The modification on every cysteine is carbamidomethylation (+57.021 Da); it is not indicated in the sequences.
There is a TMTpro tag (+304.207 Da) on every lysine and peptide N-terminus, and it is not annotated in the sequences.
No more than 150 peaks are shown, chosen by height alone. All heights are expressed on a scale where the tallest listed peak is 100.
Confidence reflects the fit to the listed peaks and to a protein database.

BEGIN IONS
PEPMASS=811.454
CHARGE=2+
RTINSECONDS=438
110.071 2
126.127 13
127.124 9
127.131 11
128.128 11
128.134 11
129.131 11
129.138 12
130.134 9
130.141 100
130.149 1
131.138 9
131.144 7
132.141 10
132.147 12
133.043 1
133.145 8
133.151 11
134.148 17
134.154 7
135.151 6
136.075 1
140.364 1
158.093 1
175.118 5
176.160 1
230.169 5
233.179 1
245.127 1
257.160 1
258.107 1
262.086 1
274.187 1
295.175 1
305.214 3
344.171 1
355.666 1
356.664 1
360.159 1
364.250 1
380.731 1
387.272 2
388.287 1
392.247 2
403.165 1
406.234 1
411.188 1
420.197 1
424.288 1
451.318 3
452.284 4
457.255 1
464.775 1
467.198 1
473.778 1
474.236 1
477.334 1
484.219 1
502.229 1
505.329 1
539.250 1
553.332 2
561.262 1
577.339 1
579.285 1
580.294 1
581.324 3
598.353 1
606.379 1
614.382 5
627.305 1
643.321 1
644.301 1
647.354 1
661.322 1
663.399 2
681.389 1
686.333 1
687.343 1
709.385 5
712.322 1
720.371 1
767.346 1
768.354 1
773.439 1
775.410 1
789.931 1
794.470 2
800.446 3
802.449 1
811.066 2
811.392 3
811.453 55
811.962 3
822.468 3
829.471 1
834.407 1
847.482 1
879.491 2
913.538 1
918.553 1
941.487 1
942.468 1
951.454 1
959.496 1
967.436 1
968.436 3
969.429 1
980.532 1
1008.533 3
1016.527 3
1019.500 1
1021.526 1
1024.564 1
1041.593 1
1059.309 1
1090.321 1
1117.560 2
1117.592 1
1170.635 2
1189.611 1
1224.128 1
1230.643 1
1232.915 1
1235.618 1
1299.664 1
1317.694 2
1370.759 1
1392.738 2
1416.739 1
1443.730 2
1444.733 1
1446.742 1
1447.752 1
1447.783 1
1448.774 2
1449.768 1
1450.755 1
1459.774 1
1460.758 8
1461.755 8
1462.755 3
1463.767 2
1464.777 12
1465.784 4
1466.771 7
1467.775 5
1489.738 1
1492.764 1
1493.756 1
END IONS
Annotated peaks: 451.318 (y1 +K), 614.382 (y2 +Y), 800.446 (y4 +GE), 913.538 (y5 +L), 1041.593 (y6 +Q), 1170.635 (y7 +E), 452.284 (b1 +F), 581.324 (b2 +E), 709.385 (b3 +Q), 822.468 (b4 +L), 879.491 (b5 +G), 1008.533 (b6 +E), 1024.564 (y6-NH3), 424.288 (a1), 553.332 (a2), 681.389 (a3), 794.470 (a4), 980.532 (a6), 802.449 (parent-H2O++), 811.453 (parent++), 136.075 (imm Y), 305.214 (tag ion), 126.127 (reporter), 127.124 (reporter), 127.131 (reporter), 128.128 (reporter), 128.134 (reporter), 129.131 (reporter), 129.138 (reporter), 130.134 (reporter), 130.141 (reporter), 130.149 (reporter), 131.138 (reporter), 131.144 (reporter), 132.141 (reporter), 132.147 (reporter), 133.145 (reporter), 133.151 (reporter), 134.148 (reporter), 134.154 (reporter), 135.151 (reporter), 811.962 (parent++ M+1)
Best hit: FEQLGEYK
Reliability: 0.99
Molecular formula: C63[13C]14H118N12[15N]4O21 | Calculated monoisotopic mass: 1620.9009 Da | Share of listed intensity explained: 71% | Backbone bonds with an ion: 7 of 7 | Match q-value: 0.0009 | Protein's organism: Homo sapiens | Precursor neutral mass: 1620.893 Da

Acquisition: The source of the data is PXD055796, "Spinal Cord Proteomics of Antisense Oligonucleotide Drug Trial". This one is from Homo sapiens. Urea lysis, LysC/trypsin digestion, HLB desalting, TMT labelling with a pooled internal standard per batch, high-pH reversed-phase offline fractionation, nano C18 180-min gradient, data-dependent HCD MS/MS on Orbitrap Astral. The sample: run type: fraction series; material: spinal cord tissue; extract: high-pH reversed-phase peptide fraction; fraction: 86. Digest: trypsin. The fragmentation method was HCD, and the measurements were made on Orbitrap Astral.